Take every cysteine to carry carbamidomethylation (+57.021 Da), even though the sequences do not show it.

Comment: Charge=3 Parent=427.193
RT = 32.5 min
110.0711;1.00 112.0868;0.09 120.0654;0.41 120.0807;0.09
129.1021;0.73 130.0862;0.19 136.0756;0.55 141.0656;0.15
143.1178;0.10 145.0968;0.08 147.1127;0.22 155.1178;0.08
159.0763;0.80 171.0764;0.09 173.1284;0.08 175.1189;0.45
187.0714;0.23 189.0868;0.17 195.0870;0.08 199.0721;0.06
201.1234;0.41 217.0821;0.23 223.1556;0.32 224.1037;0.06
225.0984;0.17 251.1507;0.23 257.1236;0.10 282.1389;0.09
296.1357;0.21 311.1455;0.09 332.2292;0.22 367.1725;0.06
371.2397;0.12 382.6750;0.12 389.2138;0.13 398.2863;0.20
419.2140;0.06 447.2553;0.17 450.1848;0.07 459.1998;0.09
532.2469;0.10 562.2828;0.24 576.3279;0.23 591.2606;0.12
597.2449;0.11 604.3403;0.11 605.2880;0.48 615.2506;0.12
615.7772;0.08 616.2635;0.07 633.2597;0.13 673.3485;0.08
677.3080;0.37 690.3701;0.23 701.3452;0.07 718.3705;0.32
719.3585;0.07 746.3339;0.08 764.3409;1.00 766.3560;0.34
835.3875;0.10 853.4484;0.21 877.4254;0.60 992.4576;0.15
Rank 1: DATDLSDDDGKK, very strong, 99%
Monoisotopic mass: 1278.5576 Da | Share of listed intensity explained: 36% | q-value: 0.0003 | Neutral mass: 1278.557 Da | Order not fixed by the main ion series: D1-A2, G10-K11
Assignments:
y1	147.1127
y3	332.2292
y4	447.2553
y5	562.2828
y6	677.3080
y7	764.3409
y7++	382.6750
y8	877.4254
y9	992.4576
b2	187.0714
y1-H2O	129.1021
y1-NH3	130.0862
y7-H2O	746.3339
a2	159.0763

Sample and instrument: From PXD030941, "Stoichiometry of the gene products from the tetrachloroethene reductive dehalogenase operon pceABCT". Proteolytic enzyme: trypsin. Data were collected on Orbitrap Exploris 480.